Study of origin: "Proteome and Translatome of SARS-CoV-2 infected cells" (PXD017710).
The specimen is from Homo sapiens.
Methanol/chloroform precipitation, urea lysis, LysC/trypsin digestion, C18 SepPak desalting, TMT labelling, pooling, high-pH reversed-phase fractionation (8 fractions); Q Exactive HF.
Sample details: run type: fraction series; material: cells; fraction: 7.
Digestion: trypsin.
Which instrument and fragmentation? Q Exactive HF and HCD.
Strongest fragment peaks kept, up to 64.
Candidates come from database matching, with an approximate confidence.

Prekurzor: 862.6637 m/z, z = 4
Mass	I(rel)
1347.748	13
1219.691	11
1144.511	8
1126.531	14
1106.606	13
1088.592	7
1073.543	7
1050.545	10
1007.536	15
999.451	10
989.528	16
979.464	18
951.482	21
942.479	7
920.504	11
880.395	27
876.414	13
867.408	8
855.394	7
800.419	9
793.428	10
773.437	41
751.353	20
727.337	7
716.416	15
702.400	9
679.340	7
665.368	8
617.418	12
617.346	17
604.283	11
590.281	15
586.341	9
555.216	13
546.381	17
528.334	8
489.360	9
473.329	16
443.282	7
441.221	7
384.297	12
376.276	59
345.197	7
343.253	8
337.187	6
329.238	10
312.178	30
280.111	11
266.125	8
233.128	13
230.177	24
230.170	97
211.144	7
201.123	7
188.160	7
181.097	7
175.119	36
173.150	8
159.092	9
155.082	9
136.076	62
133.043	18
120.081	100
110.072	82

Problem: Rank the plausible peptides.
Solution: (tmt)-VNSSVGFSVLQHTSNDPYC(cam)FVEFYEHR - 0.99

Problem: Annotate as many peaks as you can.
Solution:
110.07,Imm-H
120.08,Imm-F
133.04,Imm-C(cam)
136.08,Imm-Y
175.12,y1
230.17,tag ion
266.13,internal QH
312.18,y2
329.24,b1
441.22,y3
443.28,b2
604.28,y4
617.35,b4
716.42,b5
751.35,y5
773.44,b6
793.43,b13 2+
880.40,y6
920.50,b7
942.48,b16-H2O 2+
951.48,b16 2+
979.46,y7
989.53,b8-H2O
1007.54,b8
1088.59,b9-H2O
1106.61,b9
1126.53,y8
1219.69,b10
1347.75,b11

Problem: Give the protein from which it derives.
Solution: Isoform 2 of Nucleolysin TIAR (TIAL1, Q01085-2), residues 50 to 76.

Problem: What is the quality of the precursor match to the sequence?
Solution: m/z (calc) = 862.6621; error = +1.9 ppm.

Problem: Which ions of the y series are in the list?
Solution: y1, y2, y3, y4, y5, y6, y7 and y8.

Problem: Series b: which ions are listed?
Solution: b1, b2, b4, b5, b6, b7, b8, b9, b10, b11, b13 and b16.